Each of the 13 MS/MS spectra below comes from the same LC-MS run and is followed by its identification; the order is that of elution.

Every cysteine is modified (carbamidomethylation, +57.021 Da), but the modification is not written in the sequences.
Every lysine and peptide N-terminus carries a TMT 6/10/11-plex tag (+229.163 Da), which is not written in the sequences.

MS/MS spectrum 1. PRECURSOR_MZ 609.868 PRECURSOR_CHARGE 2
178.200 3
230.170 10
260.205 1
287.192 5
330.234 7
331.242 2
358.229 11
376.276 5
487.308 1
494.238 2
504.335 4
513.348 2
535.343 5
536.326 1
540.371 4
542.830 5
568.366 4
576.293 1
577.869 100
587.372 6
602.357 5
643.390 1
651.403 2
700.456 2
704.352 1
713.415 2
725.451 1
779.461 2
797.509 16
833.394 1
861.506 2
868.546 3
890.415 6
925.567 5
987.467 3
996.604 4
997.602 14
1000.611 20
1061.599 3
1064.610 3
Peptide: GAPLM[Oxidation]QK
Match probability: 90%
Share of listed intensity explained: 67% | Bond coverage: 5 of 6 | Species: Mus musculus
Fragment matches:
- intact tag, 230.170
- b1, 287.192
- a2, 330.234
- b2, 358.229
- y1, 376.276
- y2-NH3, 487.308
- y2, 504.335
- a4, 540.371
- b4, 568.366
- precursor-CH4SO++, 577.869
- y3-CH4SO, 587.372
- b5-CH4SO, 651.403
- y4-CH4SO, 700.456
- b6-CH4SO, 779.461
- y5-CH4SO, 797.509
- y5, 861.506
- y6-CH4SO, 868.546

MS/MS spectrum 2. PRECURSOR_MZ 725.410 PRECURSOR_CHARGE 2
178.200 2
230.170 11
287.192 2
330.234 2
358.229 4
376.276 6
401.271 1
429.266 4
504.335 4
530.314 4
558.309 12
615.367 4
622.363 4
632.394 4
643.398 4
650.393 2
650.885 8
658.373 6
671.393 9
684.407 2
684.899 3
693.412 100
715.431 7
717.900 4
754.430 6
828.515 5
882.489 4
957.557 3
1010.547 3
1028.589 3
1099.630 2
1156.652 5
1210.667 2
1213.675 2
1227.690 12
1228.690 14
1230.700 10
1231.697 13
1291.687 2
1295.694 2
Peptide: GAAELM[Oxidation]QQK
Match probability: 99%
Share of listed intensity explained: 69% | Bond coverage: 8 of 8 | Species: Mus musculus
Fragment matches:
- intact tag, 230.170
- b1, 287.192
- a2, 330.234
- b2, 358.229
- y1, 376.276
- a3, 401.271
- b3, 429.266
- y2, 504.335
- a4, 530.314
- b4, 558.309
- y3-NH3, 615.367
- y3, 632.394
- a5, 643.398
- b5, 671.393
- precursor-CH4SO++, 693.412
- y4-CH4SO, 715.431
- b6-CH4SO, 754.430
- y5-CH4SO, 828.515
- b7-CH4SO, 882.489
- y6-CH4SO, 957.557
- b8-CH4SO, 1010.547
- y7-CH4SO, 1028.589
- y8-CH4SO, 1099.630

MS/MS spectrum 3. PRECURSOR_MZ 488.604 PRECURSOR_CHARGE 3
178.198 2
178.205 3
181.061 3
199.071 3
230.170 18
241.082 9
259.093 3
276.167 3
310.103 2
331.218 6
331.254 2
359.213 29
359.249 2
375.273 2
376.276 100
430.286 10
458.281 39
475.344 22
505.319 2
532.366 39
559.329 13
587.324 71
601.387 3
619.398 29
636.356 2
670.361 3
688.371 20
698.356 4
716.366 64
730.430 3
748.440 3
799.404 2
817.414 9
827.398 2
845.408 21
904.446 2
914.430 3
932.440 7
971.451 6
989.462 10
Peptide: EVEEESGVK
Match probability: 99%
Share of listed intensity explained: 95% | Bond coverage: 8 of 8 | Species: Mus musculus
Fragment matches:
- intact tag, 230.170
- int(EE-H2O), 241.082
- int(EE), 259.093
- a1, 331.218
- b1, 359.213
- y1-NH3, 359.249
- y1, 376.276
- a2, 430.286
- b2, 458.281
- y2, 475.344
- y3, 532.366
- a3, 559.329
- b3, 587.324
- y4-H2O, 601.387
- y4, 619.398
- a4, 688.371
- b4-H2O, 698.356
- b4, 716.366
- y5-H2O, 730.430
- y5, 748.440
- a5, 817.414
- b5-H2O, 827.398
- b5, 845.408
- a6, 904.446
- b6-H2O, 914.430
- b6, 932.440
- b7-H2O, 971.451
- b7, 989.462

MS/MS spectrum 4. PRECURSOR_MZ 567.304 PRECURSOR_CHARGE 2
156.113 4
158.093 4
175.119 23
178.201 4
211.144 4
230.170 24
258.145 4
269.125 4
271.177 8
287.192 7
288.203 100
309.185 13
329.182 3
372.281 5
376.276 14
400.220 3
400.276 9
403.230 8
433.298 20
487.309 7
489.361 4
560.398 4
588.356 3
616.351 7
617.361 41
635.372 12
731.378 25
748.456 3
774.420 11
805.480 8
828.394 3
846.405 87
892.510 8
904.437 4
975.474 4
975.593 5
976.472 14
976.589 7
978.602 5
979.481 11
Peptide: GLSEDDIR
Match probability: 99%
Share of listed intensity explained: 60% | Bond coverage: 7 of 7 | Species: Mus musculus
Fragment matches:
- y1-NH3, 158.093
- y1, 175.119
- intact tag, 230.170
- y2-NH3, 271.177
- b1, 287.192
- y2, 288.203
- a2, 372.281
- b2, 400.276
- y3, 403.230
- b3, 487.309
- a4, 588.356
- b4, 616.351
- b5, 731.378
- b6-H2O, 828.394
- b6, 846.405

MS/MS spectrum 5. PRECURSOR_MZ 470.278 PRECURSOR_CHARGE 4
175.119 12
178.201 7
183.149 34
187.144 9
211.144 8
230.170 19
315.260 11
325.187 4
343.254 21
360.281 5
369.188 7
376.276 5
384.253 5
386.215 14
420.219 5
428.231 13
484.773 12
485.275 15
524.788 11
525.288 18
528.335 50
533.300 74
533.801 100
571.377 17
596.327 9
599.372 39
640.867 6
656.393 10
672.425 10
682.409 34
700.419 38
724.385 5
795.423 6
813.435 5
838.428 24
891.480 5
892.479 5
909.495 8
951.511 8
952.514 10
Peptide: IQGATIPINQARPNR
Match probability: 99%
Share of listed intensity explained: 72% | Bond coverage: 9 of 14 | Species: Mus musculus
Fragment matches:
- y1, 175.119
- int(IP-CO), 183.149
- int(IP), 211.144
- intact tag, 230.170
- a1, 315.260
- int(PIN), 325.187
- b1, 343.254
- y3-NH3, 369.188
- y3, 386.215
- y7++, 428.231
- y8++, 484.773
- y8++ isotope, 485.275
- y9-NH3++, 524.788
- y4-NH3, 525.288
- b3, 528.335
- y9++, 533.300
- a4, 571.377
- y5-NH3, 596.327
- b4, 599.372
- a5, 672.425
- b5-H2O, 682.409
- b5, 700.419
- y6-NH3, 724.385
- y7-NH3, 838.428
- y8-NH3, 951.511

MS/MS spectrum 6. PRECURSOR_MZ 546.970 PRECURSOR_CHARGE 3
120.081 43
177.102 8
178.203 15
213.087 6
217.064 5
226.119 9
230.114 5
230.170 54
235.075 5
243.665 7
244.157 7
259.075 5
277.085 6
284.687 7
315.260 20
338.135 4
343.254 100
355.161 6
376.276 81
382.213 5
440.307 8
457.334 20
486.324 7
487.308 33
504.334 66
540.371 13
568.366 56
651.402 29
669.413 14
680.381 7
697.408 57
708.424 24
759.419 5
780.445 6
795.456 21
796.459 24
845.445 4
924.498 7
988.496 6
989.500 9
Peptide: LPQEM[Oxidation]SGFQK
Match probability: 99%
Share of listed intensity explained: 85% | Bond coverage: 9 of 9 | Species: Mus musculus
Fragment matches:
- imm. F, 120.081
- int(M[Oxidation]S-H2O), 217.064
- int(PQ), 226.119
- intact tag, 230.170
- int(M[Oxidation]S), 235.075
- y2-NH3++, 244.157
- int(EM[Oxidation]-H2O), 259.075
- int(EM[Oxidation]), 277.085
- a1, 315.260
- b1, 343.254
- int(PQE), 355.161
- y1, 376.276
- b2, 440.307
- y2-H2O, 486.324
- y2-NH3, 487.308
- y2, 504.334
- a3, 540.371
- b3, 568.366
- y3, 651.402
- a4, 669.413
- b4-NH3, 680.381
- b4, 697.408
- y4, 708.424
- b5-CH4SO, 780.445
- y5, 795.456
- b7-CH4SO, 924.498
- b7, 988.496

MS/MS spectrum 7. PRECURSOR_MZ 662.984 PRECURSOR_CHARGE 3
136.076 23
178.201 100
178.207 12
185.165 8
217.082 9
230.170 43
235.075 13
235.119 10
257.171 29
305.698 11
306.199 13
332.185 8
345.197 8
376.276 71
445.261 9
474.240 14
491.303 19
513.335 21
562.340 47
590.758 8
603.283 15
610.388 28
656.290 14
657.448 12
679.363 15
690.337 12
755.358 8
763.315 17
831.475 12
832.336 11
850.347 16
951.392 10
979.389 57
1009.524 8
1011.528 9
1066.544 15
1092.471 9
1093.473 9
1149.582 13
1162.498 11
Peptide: DEECSELSM[Oxidation]VADK
Match probability: 99%
Share of listed intensity explained: 46% | Bond coverage: 10 of 12
Fragment matches:
- intact tag, 230.170
- b1, 345.197
- y1, 376.276
- b2, 474.240
- y2, 491.303
- y3, 562.340
- b3, 603.283
- b4, 763.315
- y6-CH4SO, 831.475
- b5-H2O, 832.336
- b5, 850.347
- a6, 951.392
- b6, 979.389
- b7, 1092.471
- b7 isotope, 1093.473

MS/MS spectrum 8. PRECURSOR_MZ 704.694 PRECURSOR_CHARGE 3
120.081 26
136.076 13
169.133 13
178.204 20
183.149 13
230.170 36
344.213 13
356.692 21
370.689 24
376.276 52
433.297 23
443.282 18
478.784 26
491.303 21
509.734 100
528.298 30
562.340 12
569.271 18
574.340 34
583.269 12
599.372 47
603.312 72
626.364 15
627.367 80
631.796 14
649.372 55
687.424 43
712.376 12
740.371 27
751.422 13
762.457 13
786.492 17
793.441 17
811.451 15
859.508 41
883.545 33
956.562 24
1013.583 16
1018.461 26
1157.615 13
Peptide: NVCHYDFPVLM[Oxidation]DK
Match probability: 99%
Share of listed intensity explained: 54% | Bond coverage: 10 of 12
Fragment matches:
- imm. F, 120.081
- imm. Y, 136.076
- intact tag, 230.170
- b1, 344.213
- b4++, 370.689
- y1, 376.276
- b2, 443.282
- y2, 491.303
- b6++, 509.734
- y3-CH4SO, 574.340
- b7++, 583.269
- b3, 603.312
- b8++, 631.796
- y4-CH4SO, 687.424
- a4, 712.376
- b4, 740.371
- y4, 751.422
- y5-CH4SO, 786.492
- y6-CH4SO, 883.545
- b6, 1018.461

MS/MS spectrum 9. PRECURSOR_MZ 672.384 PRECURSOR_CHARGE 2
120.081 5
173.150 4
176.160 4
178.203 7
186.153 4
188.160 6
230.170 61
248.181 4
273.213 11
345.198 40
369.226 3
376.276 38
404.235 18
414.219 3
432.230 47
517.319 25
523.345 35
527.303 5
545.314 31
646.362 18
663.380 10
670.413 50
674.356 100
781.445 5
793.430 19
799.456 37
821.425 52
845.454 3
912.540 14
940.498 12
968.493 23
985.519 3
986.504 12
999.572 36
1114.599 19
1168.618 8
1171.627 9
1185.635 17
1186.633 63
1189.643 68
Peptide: DSIEFFK
Match probability: 99%
Share of listed intensity explained: 74% | Bond coverage: 6 of 6
Fragment matches:
- imm. F, 120.081
- intact tag, 230.170
- b1, 345.198
- y1, 376.276
- a2, 404.235
- b2-H2O, 414.219
- b2, 432.230
- a3, 517.319
- y2, 523.345
- b3-H2O, 527.303
- b3, 545.314
- a4, 646.362
- precursor-H2O++, 663.380
- y3, 670.413
- b4, 674.356
- y4-H2O, 781.445
- a5, 793.430
- y4, 799.456
- b5, 821.425
- y5, 912.540
- a6, 940.498
- b6, 968.493
- y6, 999.572

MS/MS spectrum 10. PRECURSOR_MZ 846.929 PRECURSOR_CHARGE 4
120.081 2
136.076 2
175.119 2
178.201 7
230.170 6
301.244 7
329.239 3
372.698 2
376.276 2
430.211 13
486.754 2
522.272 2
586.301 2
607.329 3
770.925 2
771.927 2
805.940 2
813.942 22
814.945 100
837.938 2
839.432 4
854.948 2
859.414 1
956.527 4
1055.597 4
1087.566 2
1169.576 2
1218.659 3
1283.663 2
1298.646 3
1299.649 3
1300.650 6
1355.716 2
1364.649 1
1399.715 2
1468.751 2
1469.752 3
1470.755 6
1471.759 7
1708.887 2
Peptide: ETFHDIAQAASEFPGAQHYVGGNAALIGQR
Match probability: 90%
Share of listed intensity explained: 23% | Bond coverage: 13 of 29 | Species: Mus musculus
Fragment matches:
- imm. F, 120.081
- imm. Y, 136.076
- y1, 175.119
- intact tag, 230.170
- b4++, 372.698
- b5++, 430.211
- b6++, 486.754
- b7++, 522.272
- b8++, 586.301
- b3, 607.329
- y17++, 854.948
- b5, 859.414
- y10, 956.527
- y11, 1055.597
- y12, 1218.659
- y13, 1355.716
- b24++, 1364.649
- y17, 1708.887

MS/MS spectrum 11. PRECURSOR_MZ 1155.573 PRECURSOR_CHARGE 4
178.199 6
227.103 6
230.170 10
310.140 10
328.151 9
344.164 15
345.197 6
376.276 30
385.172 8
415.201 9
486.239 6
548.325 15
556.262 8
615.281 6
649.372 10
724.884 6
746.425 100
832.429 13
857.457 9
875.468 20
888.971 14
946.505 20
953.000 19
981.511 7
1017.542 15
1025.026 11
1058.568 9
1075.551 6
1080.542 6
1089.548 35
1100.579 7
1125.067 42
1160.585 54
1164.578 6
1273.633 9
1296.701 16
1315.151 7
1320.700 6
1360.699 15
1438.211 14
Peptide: DLESLRDYVQSQLQGSEAAPETVEPSEAPVM[Oxidation]AAEPTGDK
Match probability: 99%
Share of listed intensity explained: 98% | Bond coverage: 23 of 38 | Species: Mus musculus
Fragment matches:
- int(PE), 227.103
- intact tag, 230.170
- int(PET-H2O), 310.140
- int(PET), 328.151
- int(PVM[Oxidation]), 344.164
- b1, 345.197
- y1, 376.276
- int(PSEA), 385.172
- int(APVM[Oxidation]), 415.201
- int(PVM[Oxidation]AA), 486.239
- y3, 548.325
- int(PETVE), 556.262
- int(PVM[Oxidation]AAE), 615.281
- y4, 649.372
- b10++, 724.884
- y5, 746.425
- b12++, 832.429
- y6-H2O, 857.457
- y6, 875.468
- b13++, 888.971
- y7, 946.505
- b14++, 953.000
- b15++, 981.511
- y8, 1017.542
- b16++, 1025.026
- b7, 1058.568
- b17-H2O++, 1080.542
- b17++, 1089.548
- y9-CH4SO, 1100.579
- b18++, 1125.067
- b19++, 1160.585
- y9, 1164.578
- b21++, 1273.633
- y11-CH4SO, 1296.701
- b22-H2O++, 1315.151
- b9, 1320.700
- y11, 1360.699
- b24++, 1438.211

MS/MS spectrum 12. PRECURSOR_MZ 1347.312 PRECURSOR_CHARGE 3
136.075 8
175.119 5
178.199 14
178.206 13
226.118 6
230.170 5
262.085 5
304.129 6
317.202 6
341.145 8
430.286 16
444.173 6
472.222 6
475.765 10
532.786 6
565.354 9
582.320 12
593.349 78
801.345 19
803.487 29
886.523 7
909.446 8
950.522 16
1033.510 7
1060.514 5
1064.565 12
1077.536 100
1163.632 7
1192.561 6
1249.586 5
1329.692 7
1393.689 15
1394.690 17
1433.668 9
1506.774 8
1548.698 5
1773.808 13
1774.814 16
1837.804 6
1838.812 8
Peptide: SLYPLM[Oxidation]NVDDLYGTLYVPQDGTM[Oxidation]DPAGTCTTLTR
Match probability: 90%
Share of listed intensity explained: 83% | Bond coverage: 14 of 33 | Species: Mus musculus
Fragment matches:
- imm. Y, 136.075
- y1, 175.119
- int(PQ), 226.118
- intact tag, 230.170
- int(M[Oxidation]N), 262.085
- b1, 317.202
- int(PQD), 341.145
- b2, 430.286
- int(NVDD), 444.173
- int(PLM[Oxidation]N), 472.222
- a3, 565.354
- b3, 593.349
- b5, 803.487
- b6-CH4SO, 886.523
- y8, 909.446
- b6, 950.522
- y10-NH3, 1060.514
- b7, 1064.565
- y10, 1077.536
- b8, 1163.632
- y11, 1192.561
- b10-CH4SO, 1329.692
- b10, 1393.689
- b10 isotope, 1394.690
- y14-CH4SO, 1433.668
- b11, 1506.774
- y15-CH4SO, 1548.698
- y17-CH4SO, 1773.808
- y17-CH4SO isotope, 1774.814
- y17, 1837.804
- y17 isotope, 1838.812

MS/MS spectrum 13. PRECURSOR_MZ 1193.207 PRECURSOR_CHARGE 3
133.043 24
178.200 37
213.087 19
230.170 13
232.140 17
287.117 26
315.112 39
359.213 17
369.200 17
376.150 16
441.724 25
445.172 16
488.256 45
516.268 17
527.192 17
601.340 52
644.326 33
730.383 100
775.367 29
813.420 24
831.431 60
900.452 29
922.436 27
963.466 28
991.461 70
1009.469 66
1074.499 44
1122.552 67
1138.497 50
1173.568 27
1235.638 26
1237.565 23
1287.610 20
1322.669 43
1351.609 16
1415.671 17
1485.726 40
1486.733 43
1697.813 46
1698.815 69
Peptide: EELETCM[Oxidation]VNQSPGCPDYSILSFMGAFHGR
Match probability: 99%
Share of listed intensity explained: 91% | Bond coverage: 21 of 28 | Species: Mus musculus
Fragment matches:
- imm. C(cam), 133.043
- int(PD), 213.087
- intact tag, 230.170
- y2, 232.140
- int(PGC), 315.112
- b1, 359.213
- y3, 369.200
- int(PDY), 376.150
- b2, 488.256
- y4, 516.268
- int(PGCPD), 527.192
- b3, 601.340
- y6, 644.326
- b4, 730.383
- y7, 775.367
- b5-H2O, 813.420
- b5, 831.431
- y8, 922.436
- a6, 963.466
- b6, 991.461
- y9, 1009.469
- b7-CH4SO, 1074.499
- y10, 1122.552
- b7, 1138.497
- b8-CH4SO, 1173.568
- y11, 1235.638
- b8, 1237.565
- b9-CH4SO, 1287.610
- y12, 1322.669
- b9, 1351.609
- b10-CH4SO, 1415.671
- y13, 1485.726
- y13 isotope, 1486.733
- y15, 1697.813
- y15 isotope, 1698.815

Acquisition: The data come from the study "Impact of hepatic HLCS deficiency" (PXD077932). Sample origin: Mus musculus. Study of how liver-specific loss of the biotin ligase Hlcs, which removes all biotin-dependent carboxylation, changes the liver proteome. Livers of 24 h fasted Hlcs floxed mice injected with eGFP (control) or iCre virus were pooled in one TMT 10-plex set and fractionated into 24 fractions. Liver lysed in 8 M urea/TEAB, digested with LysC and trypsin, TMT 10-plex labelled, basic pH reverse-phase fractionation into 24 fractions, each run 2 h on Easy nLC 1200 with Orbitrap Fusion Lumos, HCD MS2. Conditions of this sample: run type: fraction series; material: liver; genotype: Hlcs floxed; time: 24 h fasted; tmt mix: eGFP-injected control and iCre-injected Hlcs liver knockout; fraction: 5. Digestion protease: trypsin. Fragmentation was carried out by HCD, with Orbitrap Fusion Lumos as the instrument.